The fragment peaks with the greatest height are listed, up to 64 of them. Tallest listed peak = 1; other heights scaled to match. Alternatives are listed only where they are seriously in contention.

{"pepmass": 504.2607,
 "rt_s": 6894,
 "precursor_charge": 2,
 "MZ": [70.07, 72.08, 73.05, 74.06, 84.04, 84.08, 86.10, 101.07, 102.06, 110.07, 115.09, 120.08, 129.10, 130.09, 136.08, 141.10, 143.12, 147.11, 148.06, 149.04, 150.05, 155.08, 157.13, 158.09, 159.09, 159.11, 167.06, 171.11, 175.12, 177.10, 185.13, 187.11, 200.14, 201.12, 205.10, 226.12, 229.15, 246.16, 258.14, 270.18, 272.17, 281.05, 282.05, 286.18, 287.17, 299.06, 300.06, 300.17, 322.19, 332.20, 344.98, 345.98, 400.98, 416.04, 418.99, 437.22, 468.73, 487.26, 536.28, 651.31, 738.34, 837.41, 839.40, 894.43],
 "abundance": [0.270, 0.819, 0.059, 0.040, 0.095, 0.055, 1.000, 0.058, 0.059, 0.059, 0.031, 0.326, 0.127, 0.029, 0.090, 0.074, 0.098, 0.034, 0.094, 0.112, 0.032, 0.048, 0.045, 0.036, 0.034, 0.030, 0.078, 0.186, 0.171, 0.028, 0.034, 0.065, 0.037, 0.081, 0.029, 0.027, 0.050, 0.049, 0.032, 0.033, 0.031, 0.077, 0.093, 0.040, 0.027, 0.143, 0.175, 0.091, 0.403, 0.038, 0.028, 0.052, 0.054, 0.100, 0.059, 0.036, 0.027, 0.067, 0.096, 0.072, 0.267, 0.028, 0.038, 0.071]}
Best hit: LGVSDVDFR
Confidence in the match: 99%
Elemental formula: C44H70N12O15; Monoisotopic mass: 1006.5084 Da; Precursor error: -1.5 ppm; Intensity explained: 55%; Precursor neutral mass: 1006.507 Da; Order not fixed by the main ion series: none
Assigned peaks:
imm(V) 72.08
imm(L/I) 86.10
imm(F) 120.08
a2 143.12
y1-NH3 158.09
VS-CO internal 159.11
b2 171.11
y1 175.12
VS internal 187.11
b3 270.18
y2 322.19
y3 437.22
y4 536.28
y5 651.31
y6 738.34
y7 837.41
y8 894.43

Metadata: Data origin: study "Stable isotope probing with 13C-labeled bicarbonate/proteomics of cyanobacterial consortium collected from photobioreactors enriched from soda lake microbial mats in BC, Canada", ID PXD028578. Species of origin: Phormidium sp. OSCR. Conditions of this sample: material: cell pellet; treatment: 13C-bicarbonate (2% 13C); setting: stirred photobioreactor, 16:8 h light:dark. Protein digestion was performed with trypsin. Peptides were fragmented with HCD and the spectra were recorded on Q Exactive.